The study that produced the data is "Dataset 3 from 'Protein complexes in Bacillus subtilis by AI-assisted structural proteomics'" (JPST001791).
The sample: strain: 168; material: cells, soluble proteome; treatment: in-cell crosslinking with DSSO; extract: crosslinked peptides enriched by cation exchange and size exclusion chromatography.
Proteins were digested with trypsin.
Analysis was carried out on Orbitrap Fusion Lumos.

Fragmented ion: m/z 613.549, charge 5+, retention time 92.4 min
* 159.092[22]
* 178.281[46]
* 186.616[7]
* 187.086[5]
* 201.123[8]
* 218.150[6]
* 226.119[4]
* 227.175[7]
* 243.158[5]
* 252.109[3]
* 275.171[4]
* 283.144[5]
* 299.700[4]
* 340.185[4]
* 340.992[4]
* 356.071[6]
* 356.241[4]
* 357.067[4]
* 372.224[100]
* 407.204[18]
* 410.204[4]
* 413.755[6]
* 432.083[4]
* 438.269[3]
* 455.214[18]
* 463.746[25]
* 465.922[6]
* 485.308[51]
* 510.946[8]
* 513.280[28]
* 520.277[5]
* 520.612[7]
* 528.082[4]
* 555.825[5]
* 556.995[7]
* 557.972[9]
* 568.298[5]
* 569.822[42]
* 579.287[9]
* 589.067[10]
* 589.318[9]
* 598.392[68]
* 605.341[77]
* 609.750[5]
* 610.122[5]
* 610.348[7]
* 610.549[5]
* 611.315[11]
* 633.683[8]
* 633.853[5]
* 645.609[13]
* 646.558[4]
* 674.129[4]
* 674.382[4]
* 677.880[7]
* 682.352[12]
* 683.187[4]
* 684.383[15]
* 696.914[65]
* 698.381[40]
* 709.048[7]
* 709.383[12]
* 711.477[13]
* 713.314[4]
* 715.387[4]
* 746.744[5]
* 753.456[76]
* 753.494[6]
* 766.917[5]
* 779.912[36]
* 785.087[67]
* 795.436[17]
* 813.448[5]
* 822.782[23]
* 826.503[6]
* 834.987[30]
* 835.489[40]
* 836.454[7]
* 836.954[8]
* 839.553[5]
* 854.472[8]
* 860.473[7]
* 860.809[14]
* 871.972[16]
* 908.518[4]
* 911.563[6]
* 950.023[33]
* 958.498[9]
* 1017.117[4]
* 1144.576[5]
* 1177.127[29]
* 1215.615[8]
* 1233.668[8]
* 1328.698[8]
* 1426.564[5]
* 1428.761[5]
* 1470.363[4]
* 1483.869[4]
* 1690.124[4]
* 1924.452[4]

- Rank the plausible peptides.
  HNVDIPHIVLAWYLARPEIDILIPGAK
How sure: confident, 99%

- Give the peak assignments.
  159.092 [immonium W], 186.616 [y4^2], 201.123 [y2-17], 218.150 [y2], 226.119 [PGA internal], 227.175 [IL internal], 243.158 [y5^2], 252.109 [b2], 275.171 [y3], 299.700 [y6^2], 340.185 [PEI internal], 356.241 [y7^2], 372.224 [y4], 407.204 [b7^2], 413.755 [y8^2], 455.214 [PEID internal], 463.746 [b8^2], 465.922 [b12^3], 485.308 [y5], 513.280 [b9^2], 520.277 [b13^3], 520.612 [b13^3 isotope], 556.995 [y15^3], 557.972 [b14^3], 568.298 [PEIDI internal], 569.822 [b10^2], 579.287 [b5], 598.392 [y6], 605.341 [b11^2], 633.683 [b16^3], 696.914 [y13^2], 698.381 [b12^2], 709.048 [b18^3], 709.383 [b18^3 isotope], 711.477 [y7], 746.744 [b19^3], 753.456 [y14^2], 779.912 [b13^2], 785.087 [b20^3], 822.782 [b21^3], 826.503 [y8], 834.987 [y15^2], 835.489 [y15^2 isotope], 836.454 [b14^2], 836.954 [b14^2 isotope], 860.473 [b22^3], 860.809 [b22^3 isotope], 871.972 [b15^2], 950.023 [b16^2], 1177.127 [b20^2], 1233.668 [b21^2]